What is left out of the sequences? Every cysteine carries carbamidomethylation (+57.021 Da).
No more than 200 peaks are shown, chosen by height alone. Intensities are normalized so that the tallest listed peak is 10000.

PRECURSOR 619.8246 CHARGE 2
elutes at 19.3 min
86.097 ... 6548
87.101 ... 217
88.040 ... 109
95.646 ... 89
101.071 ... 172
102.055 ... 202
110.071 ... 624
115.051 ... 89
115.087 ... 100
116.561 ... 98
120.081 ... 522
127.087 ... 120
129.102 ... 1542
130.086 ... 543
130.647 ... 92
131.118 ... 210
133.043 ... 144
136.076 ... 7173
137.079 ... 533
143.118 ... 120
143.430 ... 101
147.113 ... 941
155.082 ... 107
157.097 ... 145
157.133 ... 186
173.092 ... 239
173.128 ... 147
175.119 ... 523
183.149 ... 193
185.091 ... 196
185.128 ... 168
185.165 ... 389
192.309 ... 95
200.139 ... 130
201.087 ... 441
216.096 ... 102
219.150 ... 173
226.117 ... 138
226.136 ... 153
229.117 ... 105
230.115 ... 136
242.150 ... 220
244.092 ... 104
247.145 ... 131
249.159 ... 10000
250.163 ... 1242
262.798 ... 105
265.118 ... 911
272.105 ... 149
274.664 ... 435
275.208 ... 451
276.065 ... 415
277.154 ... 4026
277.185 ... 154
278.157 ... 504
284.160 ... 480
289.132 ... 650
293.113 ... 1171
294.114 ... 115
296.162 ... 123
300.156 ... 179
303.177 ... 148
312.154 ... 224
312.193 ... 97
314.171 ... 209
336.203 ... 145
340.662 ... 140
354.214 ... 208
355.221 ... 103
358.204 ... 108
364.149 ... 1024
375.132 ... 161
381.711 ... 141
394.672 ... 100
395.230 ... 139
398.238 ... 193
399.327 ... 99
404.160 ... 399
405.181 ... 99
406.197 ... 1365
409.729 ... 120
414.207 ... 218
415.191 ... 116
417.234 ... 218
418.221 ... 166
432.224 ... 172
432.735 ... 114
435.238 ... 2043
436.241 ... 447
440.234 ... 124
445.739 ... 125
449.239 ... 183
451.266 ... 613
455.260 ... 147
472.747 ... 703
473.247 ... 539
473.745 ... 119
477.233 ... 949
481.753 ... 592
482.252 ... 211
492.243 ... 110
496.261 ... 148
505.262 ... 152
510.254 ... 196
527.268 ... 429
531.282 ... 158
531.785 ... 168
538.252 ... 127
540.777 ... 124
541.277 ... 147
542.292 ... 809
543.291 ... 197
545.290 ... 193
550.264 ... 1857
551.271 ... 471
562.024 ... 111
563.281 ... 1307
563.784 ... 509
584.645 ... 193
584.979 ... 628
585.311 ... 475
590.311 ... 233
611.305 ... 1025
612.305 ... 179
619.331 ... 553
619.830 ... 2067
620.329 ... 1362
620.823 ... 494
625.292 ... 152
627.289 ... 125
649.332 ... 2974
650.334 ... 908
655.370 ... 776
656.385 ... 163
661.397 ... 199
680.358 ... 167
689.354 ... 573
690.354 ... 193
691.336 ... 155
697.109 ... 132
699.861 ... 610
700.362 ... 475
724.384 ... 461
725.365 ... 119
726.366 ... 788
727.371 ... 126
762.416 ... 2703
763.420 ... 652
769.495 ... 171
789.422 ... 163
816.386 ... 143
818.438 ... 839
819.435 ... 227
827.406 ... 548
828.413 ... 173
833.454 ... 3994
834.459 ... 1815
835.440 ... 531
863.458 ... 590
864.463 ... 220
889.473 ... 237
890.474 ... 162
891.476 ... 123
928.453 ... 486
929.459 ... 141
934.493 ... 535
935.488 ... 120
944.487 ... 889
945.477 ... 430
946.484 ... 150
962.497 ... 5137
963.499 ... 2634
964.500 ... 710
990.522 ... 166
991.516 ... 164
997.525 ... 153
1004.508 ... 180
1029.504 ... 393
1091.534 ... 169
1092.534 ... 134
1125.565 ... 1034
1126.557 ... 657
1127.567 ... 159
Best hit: LYEALVDCKK
Estimated confidence: near certain, 99%
Matched intensity: 73%
Protein: Eukaryotic translation initiation factor 3 subunit M (EIF3M, Q7L2H7)
Protein positions: 168-177
Protein's organism: Homo sapiens
Order not shown by the fragments: none
What each peak is:
ion	m/z
L/I immonium	86.097
L/I immonium isotope	87.101
D immonium	88.040
E immonium	102.055
y1-H2O	129.102
y1-NH3	130.086
C(cam) immonium	133.043
Y immonium	136.076
Y immonium isotope	137.079
y1	147.113
int. AL-CO	157.133
int. EA-CO	173.092
int. AL	185.128
int. EA	201.087
a2	249.159
a2 isotope	250.163
int. YE-CO	265.118
y2	275.208
int. DC	276.065
b2	277.154
b2 isotope	278.157
int. CK	289.132
int. YE	293.113
int. YE isotope	294.114
int. EAL-H2O	296.162
int. EAL	314.171
int. YEA	364.149
int. VDC	375.132
y6 2+	381.711
int. DCK	404.160
b3	406.197
y7 2+	417.234
y3	435.238
y3 isotope	436.241
a4	449.239
y8-H2O 2+	472.747
y8-H2O 2+ isotope	473.247
y8-H2O 2+ 2nd isotope	473.745
b4	477.233
y8 2+	481.753
y8 2+ isotope	482.252
y4	550.264
y4 isotope	551.271
y9 2+	563.281
y9 2+ isotope	563.784
b5	590.311
precursor 2+	619.830
precursor 2+ isotope	620.329
y5	649.332
y5 isotope	650.334
y6	762.416
y6 isotope	763.420
y7	833.454
y7 isotope	834.459
y8-H2O	944.487
y8-NH3	945.477
y8-NH3 isotope	946.484
y8	962.497
y8 isotope	963.499
y8 2nd isotope	964.500
y9	1125.565

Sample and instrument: Species of origin: Homo sapiens. Experimental condition: run type: fraction series; strain: Hep3B; material: cells; health: hepatocellular carcinoma; method: Q Exactive, data-dependent LC-MS/MS; fraction: fraction 6. Fragmentation mode: HCD.